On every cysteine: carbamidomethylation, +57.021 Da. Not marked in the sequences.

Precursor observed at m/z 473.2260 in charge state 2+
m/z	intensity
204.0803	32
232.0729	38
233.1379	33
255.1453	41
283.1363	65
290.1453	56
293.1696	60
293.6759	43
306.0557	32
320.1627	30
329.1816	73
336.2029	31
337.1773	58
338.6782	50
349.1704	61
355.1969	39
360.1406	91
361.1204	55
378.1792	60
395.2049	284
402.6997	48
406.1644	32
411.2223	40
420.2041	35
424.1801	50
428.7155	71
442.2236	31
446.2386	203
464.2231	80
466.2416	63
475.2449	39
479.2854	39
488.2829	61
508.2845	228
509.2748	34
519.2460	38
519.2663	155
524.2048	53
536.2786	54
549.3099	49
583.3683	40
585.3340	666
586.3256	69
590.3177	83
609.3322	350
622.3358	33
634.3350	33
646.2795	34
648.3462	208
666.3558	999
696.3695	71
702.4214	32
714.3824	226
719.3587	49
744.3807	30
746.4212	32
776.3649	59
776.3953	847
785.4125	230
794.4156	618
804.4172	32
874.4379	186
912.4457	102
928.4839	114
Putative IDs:
1. CAEPELAR (confidence 0.98)
Modified residues: only the fixed ones; Calculated monoisotopic mass: 944.4386 Da; Intensity explained: 20%; Bond coverage: 4 of 7; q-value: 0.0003; Source protein: Transcriptional regulator xylR (xylR, A0A0H3CCI6); Position in protein: 111-118; Order taken from the database: E5-R8
Fragment annotation: 204.0803 -> a2 | 232.0729 -> b2 | 293.1696 -> y5++ | 361.1204 -> b3 | 464.2231 -> precursor-H2O++ | 488.2829 -> y4 | 585.3340 -> y5 | 696.3695 -> y6-H2O | 714.3824 -> y6 | 785.4125 -> y7

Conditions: The sample derives from Caulobacter vibrioides NA1000. Recorded for this sample: strain: NA1000; medium: PYE. For digestion, trypsin was used. Spectrometer: timsTOF Pro.